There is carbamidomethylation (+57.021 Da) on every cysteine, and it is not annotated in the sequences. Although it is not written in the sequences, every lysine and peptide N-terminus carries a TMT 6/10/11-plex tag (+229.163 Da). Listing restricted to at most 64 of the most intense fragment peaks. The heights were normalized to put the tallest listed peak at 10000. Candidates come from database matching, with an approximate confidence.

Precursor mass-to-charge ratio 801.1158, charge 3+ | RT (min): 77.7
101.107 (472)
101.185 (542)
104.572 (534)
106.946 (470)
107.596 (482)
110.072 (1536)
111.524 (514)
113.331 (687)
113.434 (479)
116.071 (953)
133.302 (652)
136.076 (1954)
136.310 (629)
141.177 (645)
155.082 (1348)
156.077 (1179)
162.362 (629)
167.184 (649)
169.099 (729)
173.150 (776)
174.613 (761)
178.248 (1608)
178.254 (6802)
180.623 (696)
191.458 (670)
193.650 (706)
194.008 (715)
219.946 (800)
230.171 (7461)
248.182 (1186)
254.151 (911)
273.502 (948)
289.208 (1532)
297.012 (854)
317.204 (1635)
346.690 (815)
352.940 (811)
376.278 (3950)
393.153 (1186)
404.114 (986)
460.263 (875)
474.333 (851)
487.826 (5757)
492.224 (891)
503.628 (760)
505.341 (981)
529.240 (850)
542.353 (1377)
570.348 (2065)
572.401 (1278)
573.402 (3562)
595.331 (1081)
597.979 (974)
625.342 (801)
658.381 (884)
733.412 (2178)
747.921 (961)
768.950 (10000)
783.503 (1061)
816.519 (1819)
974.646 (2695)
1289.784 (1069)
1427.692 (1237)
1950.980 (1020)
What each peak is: 136.076 (Imm-Y); 230.171 (tag ion); 254.151 (internal-PGV); 289.208 (a1); 317.204 (b1); 376.278 (y1); 487.826 (y5²⁺); 542.353 (a4); 570.348 (b4); 733.412 (b5); 974.646 (y5); 1289.784 (y8); 1427.692 (b11)
Peptide: SPGVYYSESIDPSGKK
Reliability: 0.90
Calculated monoisotopic mass: 2400.3145 Da; Error: +4.6 ppm; Backbone bonds with an ion: 6 of 15; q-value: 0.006; Source protein: DNA-directed RNA polymerase subunit beta (rpoB, B8G1V8); Location: 139-154; Observed mass: 2400.326 Da

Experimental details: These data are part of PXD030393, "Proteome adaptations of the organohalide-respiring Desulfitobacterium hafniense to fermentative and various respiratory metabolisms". The sample was sourced from Desulfitobacterium hafniense DCB-2. Sample conditions: strain: DCB-2; material: cells; extract: OFF-Gel peptide fraction; fraction: 05. Digestion was done with trypsin. Instrument used: Orbitrap Fusion Lumos. Fragmentation used: HCD.